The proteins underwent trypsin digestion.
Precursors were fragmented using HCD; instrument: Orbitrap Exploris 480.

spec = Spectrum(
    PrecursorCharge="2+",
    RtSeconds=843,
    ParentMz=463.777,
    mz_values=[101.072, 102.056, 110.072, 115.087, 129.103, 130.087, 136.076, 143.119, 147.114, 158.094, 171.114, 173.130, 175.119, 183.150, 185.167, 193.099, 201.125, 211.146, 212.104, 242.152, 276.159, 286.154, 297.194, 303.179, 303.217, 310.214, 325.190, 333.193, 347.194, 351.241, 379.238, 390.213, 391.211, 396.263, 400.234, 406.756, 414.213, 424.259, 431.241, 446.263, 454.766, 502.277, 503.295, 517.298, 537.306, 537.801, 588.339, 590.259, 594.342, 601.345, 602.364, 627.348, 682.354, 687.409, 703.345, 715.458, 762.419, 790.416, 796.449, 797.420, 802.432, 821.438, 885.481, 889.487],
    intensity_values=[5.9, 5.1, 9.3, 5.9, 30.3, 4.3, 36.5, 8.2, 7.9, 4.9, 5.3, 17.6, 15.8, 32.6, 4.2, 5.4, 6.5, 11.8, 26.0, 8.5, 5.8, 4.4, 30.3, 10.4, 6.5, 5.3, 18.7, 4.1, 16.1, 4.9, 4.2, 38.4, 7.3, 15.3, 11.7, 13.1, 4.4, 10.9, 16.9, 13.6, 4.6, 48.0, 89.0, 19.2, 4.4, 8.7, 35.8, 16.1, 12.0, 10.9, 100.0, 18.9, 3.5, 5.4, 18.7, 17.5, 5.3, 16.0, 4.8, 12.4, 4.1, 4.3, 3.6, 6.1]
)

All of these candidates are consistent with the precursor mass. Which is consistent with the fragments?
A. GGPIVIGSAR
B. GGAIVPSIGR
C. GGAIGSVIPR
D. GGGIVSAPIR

Answer: A
Matched ions (b and y): 10 for A, 2 for B, 2 for C and 2 for D.

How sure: almost certain, 99%
Fragment matches:
602.364 → y6
503.295 → y5
390.213 → y4
297.194 → a4
212.104 → b3
325.190 → b4
715.458 → y7
175.119 → y1
396.263 → a5
406.756 → y8++
424.259 → b5
310.214 → int(PIV)
158.094 → y1-NH3
454.766 → p-H2O++
333.193 → y3
Another precursor seems to contribute: M[Oxidation]NKAELVAAVAEK, charge 3, m/z 463.92; its peaks: y1 147.114, y2 276.159, y3 347.194, y4 446.263, y5 517.298, y6 588.339, y7 687.409, b6 703.345